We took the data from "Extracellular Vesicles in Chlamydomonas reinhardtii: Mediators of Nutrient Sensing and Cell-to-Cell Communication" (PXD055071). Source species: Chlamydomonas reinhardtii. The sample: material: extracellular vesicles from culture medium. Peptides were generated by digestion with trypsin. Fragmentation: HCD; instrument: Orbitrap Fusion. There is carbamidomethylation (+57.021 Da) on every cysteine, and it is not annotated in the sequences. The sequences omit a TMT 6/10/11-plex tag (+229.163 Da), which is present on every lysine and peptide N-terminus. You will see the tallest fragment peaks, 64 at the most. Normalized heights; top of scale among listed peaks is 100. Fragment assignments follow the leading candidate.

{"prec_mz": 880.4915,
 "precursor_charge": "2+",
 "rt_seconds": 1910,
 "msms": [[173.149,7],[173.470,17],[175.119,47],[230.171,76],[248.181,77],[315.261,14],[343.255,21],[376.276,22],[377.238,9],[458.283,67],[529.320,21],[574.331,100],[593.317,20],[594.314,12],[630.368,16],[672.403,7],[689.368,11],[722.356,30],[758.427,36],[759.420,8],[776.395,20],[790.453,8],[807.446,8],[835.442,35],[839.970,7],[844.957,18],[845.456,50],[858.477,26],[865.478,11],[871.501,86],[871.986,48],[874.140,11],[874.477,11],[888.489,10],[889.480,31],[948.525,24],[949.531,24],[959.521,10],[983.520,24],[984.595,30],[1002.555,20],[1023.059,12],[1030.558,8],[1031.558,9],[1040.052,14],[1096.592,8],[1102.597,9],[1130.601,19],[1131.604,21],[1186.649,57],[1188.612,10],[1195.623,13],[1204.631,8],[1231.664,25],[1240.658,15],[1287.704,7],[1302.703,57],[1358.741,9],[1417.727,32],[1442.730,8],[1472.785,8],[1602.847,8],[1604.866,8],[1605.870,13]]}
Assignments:
- y1 +R, 175.119
- y5, 574.331
- y6 +D, 689.368
- y7 +S, 776.395
- y8 +L, 889.480
- y9 +L, 1002.555
- y11 +TQ, 1231.664
- y12 +A, 1302.703
- y13 +D, 1417.727
- b1 +L, 343.255
- b2 +D, 458.283
- b3 +A, 529.320
- b4 +T, 630.368
- b5 +Q, 758.427
- b6 +L, 871.501
- b7 +L, 984.595
- b9 +SD, 1186.649
- b10 +T, 1287.704
- b11 +A, 1358.741
- b12 +N, 1472.785
- a1, 315.261
- precursor-NH3++, 871.986
- intact tag, 230.171
Candidate peptides:
1. LDATQLLSDTANLR 99%
Elemental formula: C72[13C]4H131N20[15N]O26; Precursor mass error: +0.3 ppm; Intensity explained: 56%; Backbone bonds with an ion: 13 of 13; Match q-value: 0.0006; From protein: FAS1 domain-containing protein (CHLRE_12g492600v5, A8JDR9); Location: 377-390; Observed mass: 1758.968 Da; Order not shown by the fragments: none